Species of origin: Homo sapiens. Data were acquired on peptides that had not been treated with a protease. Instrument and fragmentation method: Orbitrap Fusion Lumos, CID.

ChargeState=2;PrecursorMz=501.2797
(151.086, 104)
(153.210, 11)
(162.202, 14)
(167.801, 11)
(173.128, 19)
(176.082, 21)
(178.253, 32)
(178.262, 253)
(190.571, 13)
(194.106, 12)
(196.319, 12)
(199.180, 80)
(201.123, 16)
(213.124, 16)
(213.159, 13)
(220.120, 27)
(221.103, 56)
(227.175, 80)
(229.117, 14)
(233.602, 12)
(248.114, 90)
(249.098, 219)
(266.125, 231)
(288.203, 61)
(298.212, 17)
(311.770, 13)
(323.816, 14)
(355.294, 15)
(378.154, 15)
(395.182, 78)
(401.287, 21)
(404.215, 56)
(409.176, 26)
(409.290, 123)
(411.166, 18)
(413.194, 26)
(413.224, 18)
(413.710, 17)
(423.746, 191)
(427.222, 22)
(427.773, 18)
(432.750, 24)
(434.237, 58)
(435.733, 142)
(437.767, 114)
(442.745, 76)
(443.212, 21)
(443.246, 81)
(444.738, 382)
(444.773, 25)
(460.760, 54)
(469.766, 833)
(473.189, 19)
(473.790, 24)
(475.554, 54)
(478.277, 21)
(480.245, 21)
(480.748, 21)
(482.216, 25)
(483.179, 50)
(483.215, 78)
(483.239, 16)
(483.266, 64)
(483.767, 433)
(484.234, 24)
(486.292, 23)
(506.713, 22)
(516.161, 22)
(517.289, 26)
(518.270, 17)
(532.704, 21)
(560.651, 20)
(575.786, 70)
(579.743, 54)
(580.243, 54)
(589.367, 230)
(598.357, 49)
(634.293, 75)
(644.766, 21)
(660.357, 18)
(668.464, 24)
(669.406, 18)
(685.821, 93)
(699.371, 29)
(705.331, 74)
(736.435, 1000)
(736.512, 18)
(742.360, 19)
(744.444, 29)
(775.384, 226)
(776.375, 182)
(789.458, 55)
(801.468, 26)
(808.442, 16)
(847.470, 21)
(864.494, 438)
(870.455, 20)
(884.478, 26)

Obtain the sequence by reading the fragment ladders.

The precursor m/z of 501.2797 at charge 2+ translates to a neutral mass of 1000.545 Da.

y series (read from the C-terminus; start 19.018, water plus a proton):
y2 288.203: +269.185 = a mass that would fit L/I + R
y3 401.287: +113.084 = L/I
y5 589.367: +188.080 = a mass that would fit G + M, or S + T
y6 736.435: +147.068 = F
y7 864.494: +128.059 = Q
Whole peptide (MH+) minus the last y ion: 137.06 = H

b series, N-terminal end first, starting from the mass of a proton (1.007):
b2 266.125: +265.118 = a mass that would fit H + Q
b3 413.194: +147.069 = F
b? 870.455: +457.261 = a stretch of undetermined residues
Final b -> MH+ less water: 113.09 = L/I

The complement of y 288.203 lies 156.10 from b 870.455: R

What the steps support is HQF{188.080}LRL; they leave the rest open. Each L may be isoleucine.

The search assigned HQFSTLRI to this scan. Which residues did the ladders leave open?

- ST: calculated 188.080, observed 188.080
The whole peptide comes to 1000.545 Da, against 1000.545 measured.

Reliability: secure
Assigned peaks:
y2 288.20
y3 401.29
y5 589.37
y6 736.44
y7 864.49
y7++ 432.75
b2 266.13
b3 413.19
b7 870.46
b7++ 435.73
y7-NH3 847.47
y7-H2O++ 423.75
b2-H2O 248.11
b2-NH3 249.10
b3-H2O 395.18
b4-H2O 482.22
b7-NH3++ 427.22